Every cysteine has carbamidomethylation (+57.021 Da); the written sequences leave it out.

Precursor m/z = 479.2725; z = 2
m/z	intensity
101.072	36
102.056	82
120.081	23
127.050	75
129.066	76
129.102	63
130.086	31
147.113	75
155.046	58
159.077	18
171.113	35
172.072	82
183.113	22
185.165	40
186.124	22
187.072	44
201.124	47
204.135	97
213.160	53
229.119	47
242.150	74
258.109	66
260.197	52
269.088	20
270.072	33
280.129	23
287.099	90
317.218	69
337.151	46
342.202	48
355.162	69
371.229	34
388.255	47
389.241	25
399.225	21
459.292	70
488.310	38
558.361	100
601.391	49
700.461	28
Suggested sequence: GNDIVAALGK (high, 99%)
PTMs: none; Error: +1.4 ppm; Taxon: Bordetella bronchiseptica
Peak identities:
101.072	36	unassigned
102.056	82	unassigned
120.081	23	unassigned
127.050	75	unassigned
129.066	76	unassigned
129.102	63	y1-H2O
130.086	31	y1-NH3
147.113	75	y1
155.046	58	b2-NH3
159.077	18	unassigned
171.113	35	unassigned
172.072	82	b2
183.113	22	unassigned
185.165	40	unassigned
186.124	22	y2-H2O
187.072	44	unassigned
201.124	47	unassigned
204.135	97	y2
213.160	53	unassigned
229.119	47	unassigned
242.150	74	internal VAA
258.109	66	unassigned
260.197	52	unassigned
269.088	20	b3-H2O
270.072	33	b3-NH3
280.129	23	unassigned
287.099	90	b3
317.218	69	y3
337.151	46	unassigned
342.202	48	unassigned
355.162	69	unassigned
371.229	34	y4-NH3
388.255	47	y4
389.241	25	unassigned
399.225	21	internal DIVA
459.292	70	y5
488.310	38	unassigned
558.361	100	y6
601.391	49	unassigned
700.461	28	unassigned
Further peaks fit a co-eluting peptide: AGEVLVEIK, charge 2, m/z 479.29; its peaks: b2 = 129.066; b3 = 258.109; y2 = 260.197; y3 = 389.241; y4 = 488.310; y5 = 601.391; y6 = 700.461

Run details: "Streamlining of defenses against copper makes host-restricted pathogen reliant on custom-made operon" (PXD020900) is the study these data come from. The sample is from Bordetella bronchiseptica. Conditions of this sample: material: cells; medium: Stainer-Scholte medium. Protease: trypsin. The experiment used Q Exactive as its mass spectrometer.